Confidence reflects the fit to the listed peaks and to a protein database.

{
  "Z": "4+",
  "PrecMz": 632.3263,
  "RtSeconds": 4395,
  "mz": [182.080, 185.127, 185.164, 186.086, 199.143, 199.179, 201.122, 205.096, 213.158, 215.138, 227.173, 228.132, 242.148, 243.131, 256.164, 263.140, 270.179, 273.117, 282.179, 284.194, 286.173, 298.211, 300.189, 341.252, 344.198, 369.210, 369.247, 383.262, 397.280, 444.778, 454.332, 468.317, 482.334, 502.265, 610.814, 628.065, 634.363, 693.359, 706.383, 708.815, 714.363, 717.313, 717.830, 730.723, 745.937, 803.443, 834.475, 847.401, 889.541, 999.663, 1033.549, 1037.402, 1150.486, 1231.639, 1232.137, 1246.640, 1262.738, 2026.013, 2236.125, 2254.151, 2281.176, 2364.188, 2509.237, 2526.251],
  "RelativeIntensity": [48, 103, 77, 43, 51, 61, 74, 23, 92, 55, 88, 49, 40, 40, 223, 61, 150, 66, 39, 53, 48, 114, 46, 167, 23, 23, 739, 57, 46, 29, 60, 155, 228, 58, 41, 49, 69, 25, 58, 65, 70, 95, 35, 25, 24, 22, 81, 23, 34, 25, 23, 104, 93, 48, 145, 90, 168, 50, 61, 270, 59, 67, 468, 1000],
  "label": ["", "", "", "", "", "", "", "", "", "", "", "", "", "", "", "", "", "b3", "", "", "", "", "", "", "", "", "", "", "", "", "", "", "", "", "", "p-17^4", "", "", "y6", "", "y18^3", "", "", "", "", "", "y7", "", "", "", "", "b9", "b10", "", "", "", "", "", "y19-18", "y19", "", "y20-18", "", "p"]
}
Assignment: SGQLDHM(ox)HDLLSTLQKLKFANN - high
Elemental formula: C109H176N32O35S; Theoretical neutral mass: 2525.2697 Da; From protein: FMRFamide-like neuropeptides 11 (flp-11, Q21156); Location: 88-109; Protein's organism: Caenorhabditis elegans; Order not fixed by the main ion series: S1-Q3, D5-D9, L11-Q15, L17-N22

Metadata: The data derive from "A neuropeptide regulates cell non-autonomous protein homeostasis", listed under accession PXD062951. Species sampled: Caenorhabditis elegans. The sample: material: whole worms (adult hermaphrodites); time: day 2 of adulthood; medium: liquid culture with E. coli OP50; extract: methanol/water/acetic acid peptide extract, delipidated, size-excluded, C18 desalted. These are peptides measured without any protease digest. Instrument used: Q Exactive.